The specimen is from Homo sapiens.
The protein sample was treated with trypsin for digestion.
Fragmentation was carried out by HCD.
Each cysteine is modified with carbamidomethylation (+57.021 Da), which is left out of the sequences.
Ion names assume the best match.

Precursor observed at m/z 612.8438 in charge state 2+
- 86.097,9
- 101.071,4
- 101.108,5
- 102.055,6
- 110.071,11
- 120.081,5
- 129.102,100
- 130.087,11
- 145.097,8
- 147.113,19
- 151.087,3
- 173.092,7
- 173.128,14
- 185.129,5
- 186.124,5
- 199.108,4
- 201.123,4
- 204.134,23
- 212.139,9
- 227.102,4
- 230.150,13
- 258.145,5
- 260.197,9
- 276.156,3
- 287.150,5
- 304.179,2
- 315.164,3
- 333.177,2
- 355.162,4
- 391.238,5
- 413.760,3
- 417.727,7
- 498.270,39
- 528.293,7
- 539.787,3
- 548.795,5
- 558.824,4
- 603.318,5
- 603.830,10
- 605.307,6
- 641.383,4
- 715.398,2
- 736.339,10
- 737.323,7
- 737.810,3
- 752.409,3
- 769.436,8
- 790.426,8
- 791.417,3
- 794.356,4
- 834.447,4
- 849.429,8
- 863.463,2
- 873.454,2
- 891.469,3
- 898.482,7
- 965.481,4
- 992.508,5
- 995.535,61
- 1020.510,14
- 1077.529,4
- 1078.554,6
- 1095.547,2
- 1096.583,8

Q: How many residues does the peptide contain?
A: Its length is 10 residues.

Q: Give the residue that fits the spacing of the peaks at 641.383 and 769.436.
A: They sit 128.053 apart, and that matches glutamine (Q) (residue mass 128.059).

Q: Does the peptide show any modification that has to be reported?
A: The answer is no.

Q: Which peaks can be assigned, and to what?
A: y1 147.113 | y2 260.197 | y3 391.238 | y4 528.293 | y5 641.383 | y6 769.436 | y7 898.482 | y8 995.535 | y8++ 498.270 | y9 1096.583 | y9++ 548.795 | b2 230.150 | b7 834.447 | b7++ 417.727 | b8 965.481 | b9++ 539.787 | y1-H2O 129.102 | y1-NH3 130.087 | y6-NH3 752.409 | b2-H2O 212.139 | a1 101.108 | int TP 199.108 | int PE 227.102 | int PEQ 355.162 | int PEQLH 605.307 | int PEQLHM 736.339 | L/I immonium 86.097 | Q immonium 101.071 | E immonium 102.055 | H immonium 110.071

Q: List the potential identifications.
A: KTPEQLHMLK
Reliability: secure, 99%

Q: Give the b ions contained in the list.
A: b2, b7, b8 and b9.

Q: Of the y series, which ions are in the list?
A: y1, y2, y3, y4, y5, y6, y7, y8 and y9.

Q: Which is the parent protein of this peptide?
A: Zinc fingers and homeoboxes protein 1 (ZHX1, Q9UKY1), residues 667 to 676.